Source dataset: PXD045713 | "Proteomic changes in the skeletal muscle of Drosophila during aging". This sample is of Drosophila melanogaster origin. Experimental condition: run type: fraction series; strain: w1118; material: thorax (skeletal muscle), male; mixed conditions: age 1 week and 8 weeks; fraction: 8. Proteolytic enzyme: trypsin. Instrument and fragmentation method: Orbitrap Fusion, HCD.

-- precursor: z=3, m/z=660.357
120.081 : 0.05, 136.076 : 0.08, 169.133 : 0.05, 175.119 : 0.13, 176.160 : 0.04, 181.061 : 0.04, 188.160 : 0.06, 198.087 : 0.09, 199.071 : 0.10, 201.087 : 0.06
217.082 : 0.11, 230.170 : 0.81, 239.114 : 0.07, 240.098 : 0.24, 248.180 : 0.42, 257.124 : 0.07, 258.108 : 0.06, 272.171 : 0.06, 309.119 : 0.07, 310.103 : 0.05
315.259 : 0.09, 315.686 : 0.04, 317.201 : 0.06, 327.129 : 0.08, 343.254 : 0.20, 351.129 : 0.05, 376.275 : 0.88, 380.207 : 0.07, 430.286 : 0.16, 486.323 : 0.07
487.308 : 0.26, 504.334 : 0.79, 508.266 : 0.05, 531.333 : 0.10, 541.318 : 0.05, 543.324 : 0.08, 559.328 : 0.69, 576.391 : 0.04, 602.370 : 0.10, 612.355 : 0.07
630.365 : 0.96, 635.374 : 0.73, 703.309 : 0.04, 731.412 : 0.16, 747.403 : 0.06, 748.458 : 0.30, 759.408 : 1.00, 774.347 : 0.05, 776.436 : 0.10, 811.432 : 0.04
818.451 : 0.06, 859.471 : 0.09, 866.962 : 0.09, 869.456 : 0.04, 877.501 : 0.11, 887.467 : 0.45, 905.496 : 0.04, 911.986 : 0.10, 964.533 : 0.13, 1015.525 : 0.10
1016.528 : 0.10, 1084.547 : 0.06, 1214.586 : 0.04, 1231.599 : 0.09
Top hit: (tmt)-ISEAEQQSELMQK(tmt) (prob. 0.99)
PTMs: a TMT 6/10/11-plex tag on the N-terminus and a TMT 6/10/11-plex tag on K13
Intensity explained: 80%
Backbone bonds with an ion: 12 of 12
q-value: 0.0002
Species: Drosophila melanogaster
Neutral mass: 1978.049 Da
Fragment assignments: b(5)+ 759.41; b(4)+ 630.37; y(1)+ 376.28; whole tag 230.17; y(2)+ 504.33; y(3)+ 635.37; b(3)+ 559.33; b(6)+ 887.47; y(4)+ 748.46; y(2)-NH3+ 487.31; int. EQ-H2O 240.10; b(1)+ 343.25; a(5)+ 731.41; b(2)+ 430.29; y(6)+ 964.53; int. SE 217.08; y(5)+ 877.50; b(7)+ isotope 1016.53; a(3)+ 531.33; int. SE-H2O 199.07; a(4)+ 602.37; b(7)+ 1015.53; a(6)+ 859.47; a(1)+ 315.26; b(9)+ 1231.60; y(2)-H2O+ 486.32; b(4)-H2O+ 612.36; int. QQ 257.12; int. EA 201.09; int. EQ 258.11; b(8)-H2O+ 1084.55; b(3)-H2O+ 541.32; b(6)-H2O+ 869.46